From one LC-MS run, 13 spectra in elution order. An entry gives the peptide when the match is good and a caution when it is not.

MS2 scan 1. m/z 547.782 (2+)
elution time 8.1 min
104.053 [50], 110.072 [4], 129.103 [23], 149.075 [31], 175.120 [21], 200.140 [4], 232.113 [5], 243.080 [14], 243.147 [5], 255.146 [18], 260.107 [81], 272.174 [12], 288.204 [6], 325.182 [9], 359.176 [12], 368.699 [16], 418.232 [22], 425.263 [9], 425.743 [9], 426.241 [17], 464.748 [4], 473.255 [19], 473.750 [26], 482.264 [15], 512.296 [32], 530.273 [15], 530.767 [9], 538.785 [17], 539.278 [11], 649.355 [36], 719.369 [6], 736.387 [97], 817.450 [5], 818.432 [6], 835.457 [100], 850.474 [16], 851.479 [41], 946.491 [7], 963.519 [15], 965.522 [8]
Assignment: MQVSHSHIR - 99%
Monoisotopic mass: 1093.5451 Da
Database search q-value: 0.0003
From protein: Large ribosomal subunit protein bL28 (rpmB, A0A1M6KG55)
Peptide ends: one end was not made by the enzyme
Ions assigned:
immonium M	104.053
immonium H	110.072
y1	175.120
a2	232.113
b2-NH3	243.080
b2	260.107
y2	288.204
y5 2+	325.182
b3	359.176
y6 2+	368.699
y7 2+	418.232
y3	425.263
y8-H2O 2+	473.255
y8-NH3 2+	473.750
y8 2+	482.264
y4	512.296
y5	649.355
y6	736.387
y7-H2O	817.450
y7-NH3	818.432
y7	835.457
y8-NH3	946.491
y8	963.519

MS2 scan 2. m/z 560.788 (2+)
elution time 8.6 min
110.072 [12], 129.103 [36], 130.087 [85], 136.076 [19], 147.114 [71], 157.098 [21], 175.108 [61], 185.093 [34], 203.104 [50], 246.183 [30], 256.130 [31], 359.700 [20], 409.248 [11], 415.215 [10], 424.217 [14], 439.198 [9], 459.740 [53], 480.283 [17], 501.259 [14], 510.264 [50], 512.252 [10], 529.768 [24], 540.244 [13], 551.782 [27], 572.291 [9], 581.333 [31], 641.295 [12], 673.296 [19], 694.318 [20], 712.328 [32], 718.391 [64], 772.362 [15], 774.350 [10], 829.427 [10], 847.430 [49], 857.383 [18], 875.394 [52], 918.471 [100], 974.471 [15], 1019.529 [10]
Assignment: no reliable match

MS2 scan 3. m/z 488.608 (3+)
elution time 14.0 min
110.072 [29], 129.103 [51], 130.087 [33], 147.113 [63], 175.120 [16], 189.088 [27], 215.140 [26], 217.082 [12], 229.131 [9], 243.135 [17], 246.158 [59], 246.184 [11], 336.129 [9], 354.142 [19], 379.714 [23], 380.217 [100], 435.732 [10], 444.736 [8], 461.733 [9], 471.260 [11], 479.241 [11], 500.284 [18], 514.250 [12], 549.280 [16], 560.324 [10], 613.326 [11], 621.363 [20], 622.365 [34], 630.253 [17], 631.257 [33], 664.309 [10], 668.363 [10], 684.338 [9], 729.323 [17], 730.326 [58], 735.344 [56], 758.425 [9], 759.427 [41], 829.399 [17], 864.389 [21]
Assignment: no peptide assigned

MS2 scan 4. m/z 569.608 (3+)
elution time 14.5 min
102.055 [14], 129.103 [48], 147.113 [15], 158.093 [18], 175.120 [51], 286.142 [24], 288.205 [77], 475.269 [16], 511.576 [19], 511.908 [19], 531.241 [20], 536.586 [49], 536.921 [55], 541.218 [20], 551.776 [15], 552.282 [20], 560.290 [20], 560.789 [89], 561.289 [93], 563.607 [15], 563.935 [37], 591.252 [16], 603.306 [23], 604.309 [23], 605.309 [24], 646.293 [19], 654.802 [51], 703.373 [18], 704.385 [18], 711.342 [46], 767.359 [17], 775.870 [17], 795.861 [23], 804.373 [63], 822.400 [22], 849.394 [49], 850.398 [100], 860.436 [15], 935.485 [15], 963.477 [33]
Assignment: VGEIKVPGGQKEGEANG plus a calcium ion in place of two protons (+37.947 Da), site not determined - 40% / other - 60%
Ions assigned:
immonium E	102.055
a2	129.103
b3	286.142
y16 3+	536.586
y16 3+ isotope	536.921
y11 2+	541.218
p-H2O 3+	563.607
p-NH3 3+	563.935
y13-NH3 2+	646.293
y13 2+	654.802
y14 2+	711.342
y15-NH3 2+	767.359
y15 2+	775.870
y16-NH3 2+	795.861
y16 2+	804.373

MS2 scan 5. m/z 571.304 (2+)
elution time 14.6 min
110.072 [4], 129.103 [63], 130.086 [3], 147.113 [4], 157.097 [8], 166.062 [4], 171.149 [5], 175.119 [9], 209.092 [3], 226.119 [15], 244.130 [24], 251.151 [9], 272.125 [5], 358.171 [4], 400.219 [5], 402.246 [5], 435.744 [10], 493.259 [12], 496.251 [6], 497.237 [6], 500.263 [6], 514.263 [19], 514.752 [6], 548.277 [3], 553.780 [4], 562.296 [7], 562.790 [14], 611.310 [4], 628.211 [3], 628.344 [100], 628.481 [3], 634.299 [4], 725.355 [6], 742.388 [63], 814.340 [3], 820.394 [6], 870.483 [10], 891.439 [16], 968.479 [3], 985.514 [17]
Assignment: GVDKNPENLR - 99%
Monoisotopic mass: 1140.5887 Da
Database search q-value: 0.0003
From protein: Prephenate dehydrogenase (SAMN02745219_02017, A0A1M6HH76)
Peptide ends: one end was not made by the enzyme
Ions assigned:
a2	129.103
b2	157.097
y1	175.119
a3	244.130
b3	272.125
internal-DKN	358.171
b4	400.219
y3	402.246
y7 2+	435.744
y8 2+	493.259
b5-H2O	496.251
b5-NH3	497.237
b5	514.263
p-H2O 2+	562.296
p-NH3 2+	562.790
b6	611.310
y5	628.344
y6-NH3	725.355
y6	742.388
y7	870.483
y8-NH3	968.479
y8	985.514

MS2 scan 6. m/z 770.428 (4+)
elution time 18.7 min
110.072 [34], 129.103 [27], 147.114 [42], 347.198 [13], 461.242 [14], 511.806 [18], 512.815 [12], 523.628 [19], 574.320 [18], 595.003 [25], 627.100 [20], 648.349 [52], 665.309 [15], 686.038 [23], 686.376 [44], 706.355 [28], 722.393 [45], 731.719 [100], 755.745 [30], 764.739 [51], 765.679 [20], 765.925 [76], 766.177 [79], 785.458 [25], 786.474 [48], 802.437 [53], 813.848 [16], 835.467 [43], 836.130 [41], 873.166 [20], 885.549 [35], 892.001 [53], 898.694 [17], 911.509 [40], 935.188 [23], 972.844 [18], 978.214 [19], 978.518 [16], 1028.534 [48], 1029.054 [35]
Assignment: ILRGKHRPQFTPHVDTGDHVIVINAEK selected as M+1 - 90%
Monoisotopic mass: 3076.6683 Da
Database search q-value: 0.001
From protein: Large ribosomal subunit protein uL13 (rplM, A0A1M6GB11)
Ions assigned:
immonium H	110.072
y1-H2O	129.103
y1	147.114
y3	347.198
y4	461.242
y9 2+	511.806
b13 3+	523.628
y5	574.320
b15 3+	595.003
y12 2+	648.349
b18 3+	686.038
b18 3+ isotope	686.376
b19 3+	731.719
b20 3+	764.739
p-H2O 4+	765.679
p-NH3 4+	765.925
p-NH3 4+ isotope	766.177
y7	786.474
b21 3+	802.437
b22 3+	835.467
b23 3+	873.166
y8	885.549
b15 2+	892.001
b18 2+	1028.534

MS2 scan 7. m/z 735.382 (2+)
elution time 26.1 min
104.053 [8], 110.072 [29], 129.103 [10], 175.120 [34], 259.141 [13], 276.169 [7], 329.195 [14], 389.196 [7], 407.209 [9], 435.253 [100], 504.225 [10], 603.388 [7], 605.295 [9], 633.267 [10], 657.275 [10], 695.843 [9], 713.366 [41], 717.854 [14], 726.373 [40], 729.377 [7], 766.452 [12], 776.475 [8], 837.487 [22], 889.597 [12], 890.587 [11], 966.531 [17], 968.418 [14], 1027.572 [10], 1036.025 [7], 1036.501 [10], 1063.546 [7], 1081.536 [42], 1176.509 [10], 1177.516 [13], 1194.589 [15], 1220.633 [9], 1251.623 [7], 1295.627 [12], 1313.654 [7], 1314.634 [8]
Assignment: no peptide assigned

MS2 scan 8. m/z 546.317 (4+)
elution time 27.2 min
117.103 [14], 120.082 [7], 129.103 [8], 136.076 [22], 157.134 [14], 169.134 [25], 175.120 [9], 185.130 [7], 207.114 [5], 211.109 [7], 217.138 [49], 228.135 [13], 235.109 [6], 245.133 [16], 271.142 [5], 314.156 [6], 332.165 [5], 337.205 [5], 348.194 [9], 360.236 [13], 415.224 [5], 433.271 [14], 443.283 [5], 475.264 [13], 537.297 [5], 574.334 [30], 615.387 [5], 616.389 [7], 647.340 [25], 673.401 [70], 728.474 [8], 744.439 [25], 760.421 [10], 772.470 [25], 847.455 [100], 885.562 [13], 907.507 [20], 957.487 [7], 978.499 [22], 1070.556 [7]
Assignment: VQNGVLKEND(+14.02)SVLVVVDGKR - 20% / VQNGVLKE(+14.02)NDSVLVVVDGKR - 10% / VQNGVLK(+14.02)ENDSVLVVVDGKR - 5% / other - 65%
Ions assigned for the first candidate:
y1	175.120
b2-NH3	211.109
b2	228.135
internal-NGV	271.142
y6 2+	337.205
y3	360.236
y8 2+	443.283
y4	475.264
y5	574.334
y6	673.401
y7	772.470
y8	885.562

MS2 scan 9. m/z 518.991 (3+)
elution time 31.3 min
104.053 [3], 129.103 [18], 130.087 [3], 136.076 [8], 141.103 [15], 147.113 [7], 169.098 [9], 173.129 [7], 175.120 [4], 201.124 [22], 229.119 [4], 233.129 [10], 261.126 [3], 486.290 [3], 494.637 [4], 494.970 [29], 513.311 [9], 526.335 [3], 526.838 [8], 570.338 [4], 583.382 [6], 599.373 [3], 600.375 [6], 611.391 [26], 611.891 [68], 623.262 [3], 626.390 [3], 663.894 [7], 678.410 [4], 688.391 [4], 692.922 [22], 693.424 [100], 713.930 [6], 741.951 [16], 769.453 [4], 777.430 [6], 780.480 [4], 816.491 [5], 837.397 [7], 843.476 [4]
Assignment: unidentified

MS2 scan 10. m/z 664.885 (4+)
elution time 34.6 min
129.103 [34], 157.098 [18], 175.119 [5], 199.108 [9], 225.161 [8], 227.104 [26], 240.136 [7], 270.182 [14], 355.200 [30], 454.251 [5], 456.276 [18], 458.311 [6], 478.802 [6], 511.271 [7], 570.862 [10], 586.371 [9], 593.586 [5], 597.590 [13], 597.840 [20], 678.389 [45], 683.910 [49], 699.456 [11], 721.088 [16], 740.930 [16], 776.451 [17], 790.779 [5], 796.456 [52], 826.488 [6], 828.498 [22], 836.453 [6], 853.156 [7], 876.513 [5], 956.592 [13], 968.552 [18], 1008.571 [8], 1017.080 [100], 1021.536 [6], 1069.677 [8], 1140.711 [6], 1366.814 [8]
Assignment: not identified

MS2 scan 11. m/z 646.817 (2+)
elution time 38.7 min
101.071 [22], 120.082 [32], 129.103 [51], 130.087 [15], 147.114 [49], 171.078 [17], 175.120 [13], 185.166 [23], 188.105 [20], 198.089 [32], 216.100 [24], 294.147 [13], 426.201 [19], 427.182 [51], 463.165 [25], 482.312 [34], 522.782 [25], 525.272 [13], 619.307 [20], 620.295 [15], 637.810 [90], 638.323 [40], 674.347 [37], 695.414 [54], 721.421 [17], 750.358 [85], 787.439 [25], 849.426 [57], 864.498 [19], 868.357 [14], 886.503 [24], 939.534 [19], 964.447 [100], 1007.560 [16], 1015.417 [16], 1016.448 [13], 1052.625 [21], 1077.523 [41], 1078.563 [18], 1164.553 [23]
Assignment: QSIDVMD(-18.01)DFLK - 45% / QSIDVMDD(-18.01)FLK - 45%
From protein: Uncharacterized protein (SAMN02745219_03056, A0A1M6L4V5)
Ions assigned for the first candidate:
a1	101.071
immonium F	120.082
y1-H2O	129.103
y1-NH3	130.087
y1	147.114
a2	188.105
b2-H2O	198.089
b2	216.100
b4-H2O	426.201
b4-NH3	427.182
b5-H2O	525.272
y5	619.307
p-H2O 2+	637.810
y6	750.358
y7	849.426
b8-H2O	868.357
y8	964.447
b9-H2O	1015.417
y9	1077.523
y10	1164.553

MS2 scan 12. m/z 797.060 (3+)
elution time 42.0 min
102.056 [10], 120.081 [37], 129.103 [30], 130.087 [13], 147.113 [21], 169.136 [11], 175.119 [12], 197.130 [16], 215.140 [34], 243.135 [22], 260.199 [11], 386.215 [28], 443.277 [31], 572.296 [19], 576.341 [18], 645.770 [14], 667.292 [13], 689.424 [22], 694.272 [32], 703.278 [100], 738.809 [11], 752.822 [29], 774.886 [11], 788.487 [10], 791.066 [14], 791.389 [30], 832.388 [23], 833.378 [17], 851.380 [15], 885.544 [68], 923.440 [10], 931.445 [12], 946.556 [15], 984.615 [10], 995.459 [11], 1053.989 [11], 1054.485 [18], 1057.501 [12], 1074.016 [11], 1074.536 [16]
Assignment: ELLSTYEFPGDDVPVITGSALK with a potassium ion in place of a proton (+37.956 Da); the site is not settled - 40% / other - 60%
Ions assigned:
a1	102.056
immonium F	120.081
y1-H2O	129.103
y1-NH3	130.087
y1	147.113
internal-VP-CO	169.136
internal-VP	197.130
a2	215.140
b2	243.135
y2	260.199
y9 2+	443.277
y6	576.341
y7	689.424
y8	788.487
p-H2O 3+	791.066
p-NH3 3+	791.389
y9	885.544
y17 2+	923.440
y10	984.615
y20 2+	1074.016

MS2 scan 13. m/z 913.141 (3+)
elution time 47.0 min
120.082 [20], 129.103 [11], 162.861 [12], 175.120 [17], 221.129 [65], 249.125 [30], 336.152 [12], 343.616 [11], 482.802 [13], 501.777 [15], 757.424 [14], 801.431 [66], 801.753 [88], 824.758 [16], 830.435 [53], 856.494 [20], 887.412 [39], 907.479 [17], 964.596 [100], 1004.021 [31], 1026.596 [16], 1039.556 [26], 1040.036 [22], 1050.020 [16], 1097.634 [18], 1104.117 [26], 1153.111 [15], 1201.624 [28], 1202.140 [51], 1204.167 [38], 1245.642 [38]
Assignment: TFSPGGLATGIGSLPYTDPGQALPLIR plus a potassium ion in place of a proton (+37.956 Da), site not determined - 40% / other - 60%
Ions assigned:
immonium F	120.082
y1	175.120
a2	221.129
b2	249.125
b3	336.152
y9 2+	482.802
y25 3+	830.435
p-NH3 3+	907.479
y9	964.596
y19 2+	1004.021
y20 2+	1039.556
y23 2+	1153.111
y24 2+	1201.624

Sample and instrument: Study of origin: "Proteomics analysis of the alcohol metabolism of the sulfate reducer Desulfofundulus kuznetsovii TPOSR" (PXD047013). This one is from Desulfofundulus sp. TPOSR. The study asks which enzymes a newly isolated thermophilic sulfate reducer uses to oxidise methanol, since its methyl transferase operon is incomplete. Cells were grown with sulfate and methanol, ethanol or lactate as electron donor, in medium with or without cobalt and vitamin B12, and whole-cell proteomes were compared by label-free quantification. Sample conditions: strain: TPOSR (DSM 110707); genome: GCF_011393055.1; material: cells; treatment: lactate (20 mM) as electron donor; time: mid-exponential phase. Protein cleavage by trypsin. The mass spectrometer used was Orbitrap Exploris 480, with HCD as the fragmentation method.